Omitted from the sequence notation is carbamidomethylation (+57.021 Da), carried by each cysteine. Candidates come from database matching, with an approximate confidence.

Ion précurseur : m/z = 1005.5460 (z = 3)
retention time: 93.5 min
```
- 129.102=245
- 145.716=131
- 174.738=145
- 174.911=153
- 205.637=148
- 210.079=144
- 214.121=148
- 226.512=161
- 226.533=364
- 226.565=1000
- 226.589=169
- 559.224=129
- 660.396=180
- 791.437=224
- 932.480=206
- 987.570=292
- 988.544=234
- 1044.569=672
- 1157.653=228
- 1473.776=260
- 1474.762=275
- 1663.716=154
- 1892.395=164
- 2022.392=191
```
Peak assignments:
660.396  y6
791.437  y7 +M
987.570  y9 +PV
1044.569  y10 +G
1157.653  y11 +L
1473.776  y15
932.480  b9
129.102  y1-H2O
Suggested sequence: GYTGKPINTIVNIGIGGSDLGPVMVTEALK
Estimated confidence: possible
Alternatives: n/a
Measured neutral mass: 3013.616 Da

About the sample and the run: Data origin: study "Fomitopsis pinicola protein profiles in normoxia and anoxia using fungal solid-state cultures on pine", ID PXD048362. organism=Fomitopsis pinicola. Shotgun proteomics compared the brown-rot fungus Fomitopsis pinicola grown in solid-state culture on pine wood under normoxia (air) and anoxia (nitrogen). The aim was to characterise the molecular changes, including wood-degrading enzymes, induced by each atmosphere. Enzyme used for proteolysis: trypsin. Which instrument? Orbitrap Exploris 480.